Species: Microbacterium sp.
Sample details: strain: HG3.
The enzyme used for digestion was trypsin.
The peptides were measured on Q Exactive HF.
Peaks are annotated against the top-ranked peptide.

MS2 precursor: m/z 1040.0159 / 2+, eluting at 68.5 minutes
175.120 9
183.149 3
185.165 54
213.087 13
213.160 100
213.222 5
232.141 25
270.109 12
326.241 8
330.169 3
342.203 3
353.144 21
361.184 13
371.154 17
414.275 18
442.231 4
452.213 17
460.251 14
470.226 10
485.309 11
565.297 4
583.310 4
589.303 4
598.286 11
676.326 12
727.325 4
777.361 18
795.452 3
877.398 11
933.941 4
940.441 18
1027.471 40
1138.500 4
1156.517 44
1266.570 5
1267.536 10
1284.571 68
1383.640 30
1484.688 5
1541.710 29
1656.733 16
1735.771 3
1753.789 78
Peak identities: 175.120 = y1 +R | 232.141 = y2 +G | 361.184 = y3 +E | 460.251 = y4 +V | 676.326 = y6 +SE | 940.441 = y8 +YT | 1027.471 = y9 +S | 1156.517 = y10 +E | 1284.571 = y11 +Q | 1383.640 = y12 +V | 1484.688 = y13 +T | 1541.710 = y14 +G | 1656.733 = y15 +D | 1753.789 = y16 +P | 877.398 = y16^2+ | 933.941 = y17^2+ +L | 213.160 = b2 +LV | 326.241 = b3 +L | 1138.500 = y10-H2O | 1266.570 = y11-H2O | 1267.536 = y11-NH3 | 1735.771 = y16-H2O | 185.165 = a2 | 213.087 = int. PD | 270.109 = int. PDG | 371.154 = int. PDGT | 470.226 = int. PDGTV | 598.286 = int. PDGTVQ
Hits:
1. LVLPDGTVQESYTSEVEGR (99%)
Precursor error: +0.2 ppm; Bond coverage: 15 of 18; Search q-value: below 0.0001; Precursor neutral mass: 2078.017 Da; Order not fixed by the main ion series: L1-V2, Y12-T13, S14-E15